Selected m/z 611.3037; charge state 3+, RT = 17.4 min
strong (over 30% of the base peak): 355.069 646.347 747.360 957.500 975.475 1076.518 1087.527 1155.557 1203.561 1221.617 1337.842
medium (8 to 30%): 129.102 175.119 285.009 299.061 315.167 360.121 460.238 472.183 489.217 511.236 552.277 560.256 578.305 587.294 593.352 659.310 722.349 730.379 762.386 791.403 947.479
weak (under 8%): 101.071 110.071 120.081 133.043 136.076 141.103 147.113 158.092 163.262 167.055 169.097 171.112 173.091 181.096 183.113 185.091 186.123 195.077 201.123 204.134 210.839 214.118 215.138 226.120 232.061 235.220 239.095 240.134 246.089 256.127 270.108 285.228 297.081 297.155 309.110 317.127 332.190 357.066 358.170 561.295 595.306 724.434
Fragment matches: 147.113 y1; 204.134 y2; 332.190 y3; 646.347 y6; 975.475 y10; 1076.518 y11; 587.294 y12^2; 358.170 b4; 489.217 b5; 560.256 b6; 659.310 b7; 129.102 y1-H2O; 186.123 y2-H2O; 315.167 y3-NH3; 1155.557 y12-H2O; 226.120 b3-H2O; 472.183 b5-NH3; 256.127 int. PTG; 317.127 int. NMA; 101.071 imm. Q
Top candidate: SGVNMAVPTGGSQSNIQGK
Assignment confidence: 0.99
Elemental formula: C74H126N24O28S | Calculated mass: 1830.8894 Da | Share of listed intensity explained: 34% | From protein: Uncharacterized protein (CHLRE_02g077850v5, A0A2K3E0A7) | Location: 712-730 | Organism: Chlamydomonas reinhardtii | Measured neutral mass: 1830.889 Da | Order not shown by the fragments: S1-N4, G10-Q13, S14-I16

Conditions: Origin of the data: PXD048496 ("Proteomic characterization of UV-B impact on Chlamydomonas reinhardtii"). Species sampled: Chlamydomonas reinhardtii. Recorded for this sample: material: cells, membrane-enriched pellet; treatment: UV-B; time: 16 h; medium: High Salt Medium. Protein cleavage by trypsin. Instrument = Q Exactive HF.